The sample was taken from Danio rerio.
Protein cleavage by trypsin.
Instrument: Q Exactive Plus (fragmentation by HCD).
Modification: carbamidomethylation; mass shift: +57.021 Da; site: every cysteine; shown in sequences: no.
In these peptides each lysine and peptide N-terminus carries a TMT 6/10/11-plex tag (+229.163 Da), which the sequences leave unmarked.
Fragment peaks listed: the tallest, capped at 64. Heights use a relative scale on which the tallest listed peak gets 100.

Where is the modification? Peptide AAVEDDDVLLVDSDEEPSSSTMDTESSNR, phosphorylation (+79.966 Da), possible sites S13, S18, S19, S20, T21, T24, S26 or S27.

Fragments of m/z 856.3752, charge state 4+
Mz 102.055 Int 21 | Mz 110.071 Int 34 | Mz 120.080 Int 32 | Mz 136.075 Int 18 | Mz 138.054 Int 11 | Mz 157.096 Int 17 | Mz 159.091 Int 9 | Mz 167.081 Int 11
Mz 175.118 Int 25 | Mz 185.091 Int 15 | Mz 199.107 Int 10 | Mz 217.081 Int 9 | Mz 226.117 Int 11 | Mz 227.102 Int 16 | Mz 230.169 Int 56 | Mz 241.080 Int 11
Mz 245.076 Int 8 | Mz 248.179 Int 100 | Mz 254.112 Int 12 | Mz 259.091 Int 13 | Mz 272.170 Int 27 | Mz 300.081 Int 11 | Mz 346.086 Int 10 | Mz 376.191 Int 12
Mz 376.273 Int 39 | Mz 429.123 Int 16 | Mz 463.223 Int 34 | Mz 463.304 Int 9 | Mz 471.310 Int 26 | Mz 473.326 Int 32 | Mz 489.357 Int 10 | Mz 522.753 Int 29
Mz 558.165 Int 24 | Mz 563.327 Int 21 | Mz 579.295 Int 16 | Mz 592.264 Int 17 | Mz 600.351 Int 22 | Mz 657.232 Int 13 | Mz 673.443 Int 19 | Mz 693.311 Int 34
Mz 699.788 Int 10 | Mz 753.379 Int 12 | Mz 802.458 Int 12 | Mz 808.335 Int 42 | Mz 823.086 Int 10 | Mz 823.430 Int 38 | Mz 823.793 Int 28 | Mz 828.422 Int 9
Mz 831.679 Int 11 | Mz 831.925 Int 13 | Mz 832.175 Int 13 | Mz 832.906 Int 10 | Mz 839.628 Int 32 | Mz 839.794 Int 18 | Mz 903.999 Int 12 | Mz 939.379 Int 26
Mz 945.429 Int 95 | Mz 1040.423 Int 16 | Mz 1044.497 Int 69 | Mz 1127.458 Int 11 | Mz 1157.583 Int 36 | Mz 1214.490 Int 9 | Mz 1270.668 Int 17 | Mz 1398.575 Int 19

The modification sits at S13, so the peptide is AAVEDDDVLLVDS(ph)DEEPSSSTMDTESSNR. The observation of y13++ at 699.788 and y13 at 1398.575 is consistent with S13 and inconsistent with S18. Fits S13, not S19: y13++ at 699.788, y11 at 1214.490 and y13 at 1398.575. Looking at y13++ at 699.788, y10 at 1127.458 and y13 at 1398.575, the match is with S13, not with S20.

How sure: 0.90
What each peak is: [(175.118, "y1"), (376.191, "y3"), (463.223, "y4"), (592.264, "y5"), (693.311, "y6"), (808.335, "y7"), (939.379, "y8"), (1040.423, "y9"), (1127.458, "y10"), (1214.490, "y11"), (1398.575, "y13"), (699.788, "y13++"), (471.310, "b3"), (600.351, "b4"), (945.429, "b7"), (1044.497, "b8"), (1157.583, "b9"), (1270.668, "b10"), (346.086, "internal-DDD"), (102.055, "E immonium"), (230.169, "cleaved tag")]